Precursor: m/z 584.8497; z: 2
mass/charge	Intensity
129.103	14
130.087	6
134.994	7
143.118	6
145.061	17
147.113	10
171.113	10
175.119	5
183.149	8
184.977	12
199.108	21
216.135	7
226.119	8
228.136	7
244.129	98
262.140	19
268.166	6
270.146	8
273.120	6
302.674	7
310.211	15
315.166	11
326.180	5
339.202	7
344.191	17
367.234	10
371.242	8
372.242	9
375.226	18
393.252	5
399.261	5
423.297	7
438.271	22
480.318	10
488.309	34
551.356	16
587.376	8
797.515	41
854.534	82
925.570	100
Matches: {"SGVAGPLVILDK": "very high, 99%"}
PTMs: none | Calculated monoisotopic mass: 1167.6863 Da | Error: -1.3 ppm | Backbone bonds with an ion: 9 of 11 | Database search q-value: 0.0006 | Cleavage: one end was not made by the enzyme
Explained peaks: 925.570 (y9); 244.129 (b3); 854.534 (y8); 797.515 (y7); 488.309 (y4); 262.140 (y2); 375.226 (y3); 145.061 (b2); 310.211 (int. PLV); 129.103 (y1-18); 315.166 (b4); 171.113 (int. VA); 367.234 (int. GPLV); 147.113 (y1); 226.119 (b3-18); 587.376 (y5); 339.202 (int. AGPL); 423.297 (int. PLVI); 216.135 (a3); 228.136 (int. GVA); 130.087 (y1-17); 268.166 (int. GPL); 143.118 (int. VA-28); 399.261 (y7^2)

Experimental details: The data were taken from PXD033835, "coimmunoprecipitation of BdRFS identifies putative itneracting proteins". The sample under study is from Brachypodium distachyon. Experimental condition: material: leaf; health: healthy; extract: co-immunoprecipitation eluate, in-gel trypsin digest. Protease: trypsin. Instrument used: Q Exactive HF. Multiply charged fragments may be listed at their singly charged m/z, since the data were charge-deconvoluted.